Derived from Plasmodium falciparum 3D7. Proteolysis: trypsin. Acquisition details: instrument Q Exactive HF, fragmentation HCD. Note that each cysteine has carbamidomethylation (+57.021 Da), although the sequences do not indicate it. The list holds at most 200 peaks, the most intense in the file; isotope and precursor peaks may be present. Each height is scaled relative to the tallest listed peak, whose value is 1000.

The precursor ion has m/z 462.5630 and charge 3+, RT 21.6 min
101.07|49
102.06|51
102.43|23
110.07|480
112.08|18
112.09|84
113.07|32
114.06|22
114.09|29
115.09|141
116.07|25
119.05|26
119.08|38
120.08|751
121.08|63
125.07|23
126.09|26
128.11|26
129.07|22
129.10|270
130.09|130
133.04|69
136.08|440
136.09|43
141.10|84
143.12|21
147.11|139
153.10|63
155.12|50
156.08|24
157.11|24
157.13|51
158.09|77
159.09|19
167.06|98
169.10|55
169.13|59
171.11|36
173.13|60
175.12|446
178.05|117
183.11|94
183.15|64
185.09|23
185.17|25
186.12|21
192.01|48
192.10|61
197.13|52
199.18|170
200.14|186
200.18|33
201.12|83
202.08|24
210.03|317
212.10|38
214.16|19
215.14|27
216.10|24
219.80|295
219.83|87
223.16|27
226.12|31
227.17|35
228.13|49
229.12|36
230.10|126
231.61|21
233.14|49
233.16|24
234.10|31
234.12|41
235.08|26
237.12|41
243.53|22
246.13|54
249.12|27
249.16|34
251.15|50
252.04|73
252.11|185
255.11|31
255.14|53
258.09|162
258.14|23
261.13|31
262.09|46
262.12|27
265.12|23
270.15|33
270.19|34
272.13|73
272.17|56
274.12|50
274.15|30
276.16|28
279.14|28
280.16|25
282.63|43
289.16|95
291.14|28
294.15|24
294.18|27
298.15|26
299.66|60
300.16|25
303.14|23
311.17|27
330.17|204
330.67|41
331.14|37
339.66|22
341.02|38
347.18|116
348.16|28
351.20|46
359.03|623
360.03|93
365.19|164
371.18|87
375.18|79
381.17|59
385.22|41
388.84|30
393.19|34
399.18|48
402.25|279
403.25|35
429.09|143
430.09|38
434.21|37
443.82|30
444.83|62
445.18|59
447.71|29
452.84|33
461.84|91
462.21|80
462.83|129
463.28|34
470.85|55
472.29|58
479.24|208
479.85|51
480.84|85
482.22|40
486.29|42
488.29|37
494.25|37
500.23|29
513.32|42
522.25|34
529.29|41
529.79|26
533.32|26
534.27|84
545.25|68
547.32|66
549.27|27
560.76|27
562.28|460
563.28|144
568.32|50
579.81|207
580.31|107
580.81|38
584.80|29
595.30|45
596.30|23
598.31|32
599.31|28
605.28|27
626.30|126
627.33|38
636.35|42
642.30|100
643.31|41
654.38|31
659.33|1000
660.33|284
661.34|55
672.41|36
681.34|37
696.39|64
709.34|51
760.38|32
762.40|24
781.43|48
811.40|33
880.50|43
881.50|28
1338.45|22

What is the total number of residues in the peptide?
11 amino acid residues.

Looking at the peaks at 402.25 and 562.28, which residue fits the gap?
The separation is 160.03, consistent with cysteine (C) with carbamidomethylation at residue mass 160.03.

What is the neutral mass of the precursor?
1384.667 Da. Working: subtract the proton mass 1.00728 from the m/z, then multiply by 3.

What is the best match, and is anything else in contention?
NIHNFTPCLNR
Confidence in the match: 99%

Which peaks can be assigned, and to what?
immonium H	110.07
immonium R-17	112.09
immonium F	120.08
immonium F M+1	121.08
immonium C(cam)	133.04
y1-18	157.11
y1-17	158.09
y1-17 M+1	159.09
y1	175.12
a2	200.14
IH-28 internal	223.16
b2	228.13
PC-28 internal	230.10
b4-17^2	231.61
NF-28 internal	234.12
CL-28 internal	246.13
FT internal	249.12
IH internal	251.15
HN internal	252.11
PC internal	258.09
NF internal	262.12
y2-17	272.13
CL internal	274.12
y2	289.16
y5^2	330.17
y5^2 M+1	330.67
b3-18	347.18
b3-17	348.16
b3	365.19
y3-17	385.22
HNF internal	399.18
y3	402.25
y3 M+1	403.25
b4	479.24
HNFT internal	500.23
y4-17	545.25
y4	562.28
y4 M+1	563.28
a5	598.31
b5	626.30
y5-17	642.30
y5-17 M+1	643.31
y5	659.33
y5 M+1	660.33
y5 M+2	661.34
b6-18	709.34
y6	760.38

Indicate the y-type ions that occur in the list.
y1, y2, y3, y4, y5 and y6.

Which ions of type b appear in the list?
b2, b3, b4 and b5.

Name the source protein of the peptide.
High molecular weight rhoptry protein 3 (RhopH3, Q8I395), residues 92 to 102.

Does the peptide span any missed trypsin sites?
It has none.